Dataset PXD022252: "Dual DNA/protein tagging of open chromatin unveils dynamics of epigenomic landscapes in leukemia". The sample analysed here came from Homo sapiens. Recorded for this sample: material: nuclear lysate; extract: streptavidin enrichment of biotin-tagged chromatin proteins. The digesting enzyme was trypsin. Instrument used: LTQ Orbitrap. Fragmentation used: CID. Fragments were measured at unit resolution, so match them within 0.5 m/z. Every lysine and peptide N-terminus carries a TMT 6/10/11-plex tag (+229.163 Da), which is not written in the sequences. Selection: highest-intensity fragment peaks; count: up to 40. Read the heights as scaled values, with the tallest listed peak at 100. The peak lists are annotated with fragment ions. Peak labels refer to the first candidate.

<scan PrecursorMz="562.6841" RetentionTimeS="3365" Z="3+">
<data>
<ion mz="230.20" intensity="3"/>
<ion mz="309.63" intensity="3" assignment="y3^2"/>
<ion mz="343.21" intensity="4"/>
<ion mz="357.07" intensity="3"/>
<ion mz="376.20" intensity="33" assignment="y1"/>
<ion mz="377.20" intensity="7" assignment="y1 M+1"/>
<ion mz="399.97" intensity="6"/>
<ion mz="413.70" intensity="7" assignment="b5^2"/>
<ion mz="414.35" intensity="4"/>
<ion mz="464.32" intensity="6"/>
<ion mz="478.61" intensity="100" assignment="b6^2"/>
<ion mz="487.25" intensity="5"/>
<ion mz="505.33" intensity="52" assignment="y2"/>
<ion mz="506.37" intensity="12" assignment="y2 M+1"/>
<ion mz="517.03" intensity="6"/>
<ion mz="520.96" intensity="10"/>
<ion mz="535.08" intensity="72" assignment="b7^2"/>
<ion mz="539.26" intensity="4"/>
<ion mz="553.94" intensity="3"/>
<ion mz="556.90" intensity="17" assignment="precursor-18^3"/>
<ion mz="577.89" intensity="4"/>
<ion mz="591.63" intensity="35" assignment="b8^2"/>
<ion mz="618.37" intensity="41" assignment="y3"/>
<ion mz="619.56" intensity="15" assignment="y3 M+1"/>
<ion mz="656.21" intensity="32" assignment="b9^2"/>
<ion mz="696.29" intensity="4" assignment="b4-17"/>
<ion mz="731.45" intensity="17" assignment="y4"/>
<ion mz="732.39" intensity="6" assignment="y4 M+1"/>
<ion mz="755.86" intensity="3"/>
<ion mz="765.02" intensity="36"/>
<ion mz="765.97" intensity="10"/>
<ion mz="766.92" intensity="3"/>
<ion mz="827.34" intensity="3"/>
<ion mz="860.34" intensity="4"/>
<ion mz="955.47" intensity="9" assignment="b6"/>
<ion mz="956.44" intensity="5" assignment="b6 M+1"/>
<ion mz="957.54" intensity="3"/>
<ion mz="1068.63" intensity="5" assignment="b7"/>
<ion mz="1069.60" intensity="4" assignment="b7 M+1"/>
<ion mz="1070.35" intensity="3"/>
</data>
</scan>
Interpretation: RPMVIEIIEK
Match confidence: 99%
Formula: C71[13C]8H138N16[15N]2O19S; Precursor mass error: -0.6 ppm; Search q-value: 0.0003; Taxon: Homo sapiens; Measured neutral mass: 1685.030 Da; Residues the ladder does not order: R1-I5